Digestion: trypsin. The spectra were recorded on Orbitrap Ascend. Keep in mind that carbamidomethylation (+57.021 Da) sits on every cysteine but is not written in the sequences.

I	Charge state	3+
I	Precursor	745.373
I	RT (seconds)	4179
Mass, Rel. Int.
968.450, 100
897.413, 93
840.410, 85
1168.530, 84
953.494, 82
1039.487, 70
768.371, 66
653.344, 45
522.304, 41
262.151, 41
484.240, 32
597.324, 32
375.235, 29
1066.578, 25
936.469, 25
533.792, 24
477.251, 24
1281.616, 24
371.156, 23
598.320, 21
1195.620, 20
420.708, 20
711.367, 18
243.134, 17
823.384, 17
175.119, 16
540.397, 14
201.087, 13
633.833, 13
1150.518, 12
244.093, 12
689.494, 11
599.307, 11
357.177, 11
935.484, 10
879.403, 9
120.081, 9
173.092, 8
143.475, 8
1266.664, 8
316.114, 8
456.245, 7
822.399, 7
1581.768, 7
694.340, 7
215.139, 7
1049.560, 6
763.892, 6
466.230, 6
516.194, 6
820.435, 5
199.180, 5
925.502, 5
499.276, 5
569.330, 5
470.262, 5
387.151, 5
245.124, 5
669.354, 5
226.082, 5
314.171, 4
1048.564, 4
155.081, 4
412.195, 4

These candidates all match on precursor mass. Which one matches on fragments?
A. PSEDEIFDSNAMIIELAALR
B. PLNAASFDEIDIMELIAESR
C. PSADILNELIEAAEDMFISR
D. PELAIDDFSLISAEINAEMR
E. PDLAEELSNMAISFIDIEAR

Select C (PSADILNELIEAAEDMFISR).

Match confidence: 0.99
Peak assignments:
120.081 → immonium F
173.092 → internal EA-CO
175.119 → y1
201.087 → internal EA
215.139 → internal EL-CO
226.082 → internal NE-H2O
243.134 → internal EL
244.093 → internal NE
245.124 → y2-NH3
262.151 → y2
314.171 → internal IEA
316.114 → internal AED
357.177 → internal LNE
371.156 → b4
375.235 → y3
387.151 → internal AAED
456.245 → a5
466.230 → b5-H2O
470.262 → internal ILNE
484.240 → b5
522.304 → y4
569.330 → a6
597.324 → b6
653.344 → y5
694.340 → b7-NH3
711.367 → b7
768.371 → y6
822.399 → b8-H2O
823.384 → b8-NH3
840.410 → b8
879.403 → y7-H2O
897.413 → y7
925.502 → a9
935.484 → b9-H2O
936.469 → b9-NH3
953.494 → b9
968.450 → y8
1039.487 → y9
1048.564 → b10-H2O
1049.560 → b10-NH3
1066.578 → b10
1150.518 → y10-H2O
1168.530 → y10
1195.620 → b11
1266.664 → b12
1281.616 → y11
1581.768 → b15